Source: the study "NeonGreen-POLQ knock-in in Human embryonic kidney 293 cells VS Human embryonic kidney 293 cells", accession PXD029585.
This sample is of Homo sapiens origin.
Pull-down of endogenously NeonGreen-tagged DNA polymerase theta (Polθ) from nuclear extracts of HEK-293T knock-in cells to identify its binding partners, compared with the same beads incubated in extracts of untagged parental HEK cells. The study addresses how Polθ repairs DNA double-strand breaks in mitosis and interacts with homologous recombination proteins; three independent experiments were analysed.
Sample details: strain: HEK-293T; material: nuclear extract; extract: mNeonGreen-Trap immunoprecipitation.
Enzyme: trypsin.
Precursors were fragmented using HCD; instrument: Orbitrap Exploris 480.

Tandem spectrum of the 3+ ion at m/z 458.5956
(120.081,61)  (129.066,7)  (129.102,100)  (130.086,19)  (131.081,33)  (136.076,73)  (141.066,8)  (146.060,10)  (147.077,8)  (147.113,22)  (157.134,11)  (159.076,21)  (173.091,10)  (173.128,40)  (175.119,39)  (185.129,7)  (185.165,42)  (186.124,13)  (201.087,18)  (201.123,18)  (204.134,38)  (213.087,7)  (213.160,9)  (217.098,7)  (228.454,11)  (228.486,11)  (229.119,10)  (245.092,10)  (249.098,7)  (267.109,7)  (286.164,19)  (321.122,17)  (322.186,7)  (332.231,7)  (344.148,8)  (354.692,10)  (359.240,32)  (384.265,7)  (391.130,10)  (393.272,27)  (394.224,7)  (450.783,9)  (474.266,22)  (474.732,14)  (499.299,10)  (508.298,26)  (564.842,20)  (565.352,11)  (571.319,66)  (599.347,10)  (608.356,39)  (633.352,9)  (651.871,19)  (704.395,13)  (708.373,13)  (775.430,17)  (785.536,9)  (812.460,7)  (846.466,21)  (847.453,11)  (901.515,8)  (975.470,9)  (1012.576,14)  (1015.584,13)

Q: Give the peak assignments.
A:
y(1)+ 147.113
y(2)+ 204.134
y(3)+ 332.231
y(7)+ 785.536
y(7)++ 393.272
y(8)++ 450.783
y(9)+ 1015.584
y(9)++ 508.298
y(10)++ 564.842
y(11)++ 608.356
y(12)++ 651.871
b(2)+ 159.076
y(1)-H2O+ 129.102
y(1)-NH3+ 130.086
y(2)-H2O+ 186.124
y(11)-H2O++ 599.347
b(2)-H2O+ 141.066
a(2)+ 131.081
LDD internal 344.148

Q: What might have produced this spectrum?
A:
1. ASSLDDLRALKGK, probability 0.99
Likely co-fragmented peptide: LVEALAAATEKQK (3+), giving b(2)+ 213.160, y(5)+ 633.352, y(6)+ 704.395, y(7)+ 775.430, y(8)+ 846.466